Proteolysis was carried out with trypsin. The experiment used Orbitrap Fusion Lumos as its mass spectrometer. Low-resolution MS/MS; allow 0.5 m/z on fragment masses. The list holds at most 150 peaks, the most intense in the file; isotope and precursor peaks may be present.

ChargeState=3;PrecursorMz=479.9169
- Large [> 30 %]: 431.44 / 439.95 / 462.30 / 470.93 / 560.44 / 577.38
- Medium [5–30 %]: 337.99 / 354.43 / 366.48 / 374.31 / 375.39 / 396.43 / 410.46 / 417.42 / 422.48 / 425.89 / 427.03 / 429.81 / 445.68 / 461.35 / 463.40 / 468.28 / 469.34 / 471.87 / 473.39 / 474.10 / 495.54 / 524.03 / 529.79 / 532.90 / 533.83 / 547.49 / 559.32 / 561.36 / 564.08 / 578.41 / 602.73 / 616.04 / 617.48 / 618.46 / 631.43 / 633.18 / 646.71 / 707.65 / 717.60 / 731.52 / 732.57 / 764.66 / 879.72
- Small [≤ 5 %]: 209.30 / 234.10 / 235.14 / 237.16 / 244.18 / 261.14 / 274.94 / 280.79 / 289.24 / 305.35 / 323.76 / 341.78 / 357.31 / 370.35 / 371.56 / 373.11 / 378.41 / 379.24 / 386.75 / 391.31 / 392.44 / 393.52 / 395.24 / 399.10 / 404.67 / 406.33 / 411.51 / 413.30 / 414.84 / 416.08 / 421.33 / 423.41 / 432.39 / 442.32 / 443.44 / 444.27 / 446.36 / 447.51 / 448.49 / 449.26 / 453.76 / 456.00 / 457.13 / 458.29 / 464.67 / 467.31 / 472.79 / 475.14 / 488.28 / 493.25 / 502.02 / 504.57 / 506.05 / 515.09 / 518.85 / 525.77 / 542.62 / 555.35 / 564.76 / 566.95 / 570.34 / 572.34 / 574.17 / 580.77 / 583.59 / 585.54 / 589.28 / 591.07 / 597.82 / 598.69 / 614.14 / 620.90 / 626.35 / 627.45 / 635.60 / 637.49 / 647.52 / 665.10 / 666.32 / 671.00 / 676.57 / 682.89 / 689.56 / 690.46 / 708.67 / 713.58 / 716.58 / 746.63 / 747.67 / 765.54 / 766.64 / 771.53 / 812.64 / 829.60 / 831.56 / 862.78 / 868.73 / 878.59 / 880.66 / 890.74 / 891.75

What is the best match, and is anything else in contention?
1) DKEGFPGFSVINK [confident, 99%]

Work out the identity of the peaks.
337.99 -> b6 2+, 354.43 -> y6 2+, 366.48 -> b7 2+, 374.31 -> y3, 375.39 -> y3 iso1, 422.48 -> y8-H2O 2+, 431.44 -> y8 2+, 439.95 -> b8 2+, 473.39 -> y4, 474.10 -> parent-H2O 3+, 524.03 -> b10-H2O 2+, 532.90 -> b10 2+, 560.44 -> y5, 561.36 -> y5 iso1, 577.38 -> b5, 578.41 -> b5 iso1, 731.52 -> b7, 764.66 -> y7, 765.54 -> y7 iso1, 878.59 -> b8

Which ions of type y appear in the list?
y3, y4, y5, y6, y7 and y8.

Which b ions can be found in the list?
b5, b6, b7, b8 and b10.